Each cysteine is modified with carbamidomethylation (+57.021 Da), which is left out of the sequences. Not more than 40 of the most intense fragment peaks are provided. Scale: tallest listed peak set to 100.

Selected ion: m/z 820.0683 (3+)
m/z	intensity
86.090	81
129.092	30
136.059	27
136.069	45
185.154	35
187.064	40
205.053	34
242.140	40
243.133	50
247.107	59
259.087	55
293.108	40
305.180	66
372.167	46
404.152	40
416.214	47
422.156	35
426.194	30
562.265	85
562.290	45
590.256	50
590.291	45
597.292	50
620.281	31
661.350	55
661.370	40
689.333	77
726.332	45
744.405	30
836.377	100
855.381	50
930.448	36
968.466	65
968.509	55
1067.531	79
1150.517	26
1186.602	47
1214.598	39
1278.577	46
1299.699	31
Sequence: DRNGFVM[+15.9949]GEGAGALVLEEYESAK
P(correct): 0.70
Explained peaks: y3 at 305.180 | y5 at 597.292 | y6 at 726.332 | y7 at 855.381 | y8 at 968.466 | y9 at 1067.531 | b6 at 689.333 | b7 at 836.377 | b11 at 1150.517 | b13 at 1278.577 | y4-18 at 416.214 | a6 at 661.350 | internal EEY-18 at 404.152 | internal EEY at 422.156

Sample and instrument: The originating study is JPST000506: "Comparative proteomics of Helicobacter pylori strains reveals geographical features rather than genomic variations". Recorded for this sample: organism: Helicobacter pylori. The digestion used trypsin.